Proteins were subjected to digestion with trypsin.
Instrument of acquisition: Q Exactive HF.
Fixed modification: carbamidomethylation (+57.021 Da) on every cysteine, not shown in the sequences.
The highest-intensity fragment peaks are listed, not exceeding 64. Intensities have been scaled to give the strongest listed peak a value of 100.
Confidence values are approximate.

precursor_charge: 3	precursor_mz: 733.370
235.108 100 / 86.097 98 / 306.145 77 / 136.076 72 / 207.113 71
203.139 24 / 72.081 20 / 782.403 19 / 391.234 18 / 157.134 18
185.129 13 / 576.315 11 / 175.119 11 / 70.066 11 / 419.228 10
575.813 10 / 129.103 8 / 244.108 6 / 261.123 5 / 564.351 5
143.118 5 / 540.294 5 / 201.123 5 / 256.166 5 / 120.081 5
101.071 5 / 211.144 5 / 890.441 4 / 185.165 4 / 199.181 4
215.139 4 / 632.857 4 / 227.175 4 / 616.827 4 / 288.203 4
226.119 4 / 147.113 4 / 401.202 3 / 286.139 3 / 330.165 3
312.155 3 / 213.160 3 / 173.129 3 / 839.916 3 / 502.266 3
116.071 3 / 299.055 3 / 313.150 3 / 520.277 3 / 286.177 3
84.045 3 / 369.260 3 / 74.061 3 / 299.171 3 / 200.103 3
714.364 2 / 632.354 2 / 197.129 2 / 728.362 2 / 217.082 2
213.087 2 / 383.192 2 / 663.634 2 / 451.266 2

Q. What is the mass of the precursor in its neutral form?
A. The neutral mass is 2197.088 Da, from (m/z − 1.00728) × 3.

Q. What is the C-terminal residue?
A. Residue: arginine (R).

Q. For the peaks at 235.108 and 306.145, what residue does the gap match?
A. The difference is 71.037, which corresponds to alanine (A), residue mass 71.037.

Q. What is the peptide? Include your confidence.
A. YAALTDPSQLDSEKDLYIR 99%

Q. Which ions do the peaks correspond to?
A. 70.066: imm(P), 74.061: imm(T), 84.045: imm(E-18), 86.097: imm(L/I), 101.071: imm(Q), 136.076: imm(Y), 157.134: AL-28 internal, 175.119: y1, 185.129: AL internal, 197.129: LT-18 internal, 207.113: a2, 213.087: DP internal, 215.139: LT internal, 217.082: TD internal, 235.108: b2, 256.166: AAL internal, 286.177: ALT internal, 288.203: y2, 306.145: b3, 312.155: LTD-18 internal, 313.150: PSQ internal, 330.165: LTD internal, 391.234: a4, 401.202: ALTD internal, 419.228: b4, 451.266: y3, 502.266: b5-18, 520.277: b5, 564.351: y4, 782.403: y13(2+), 839.916: y14(2+), 890.441: y15(2+)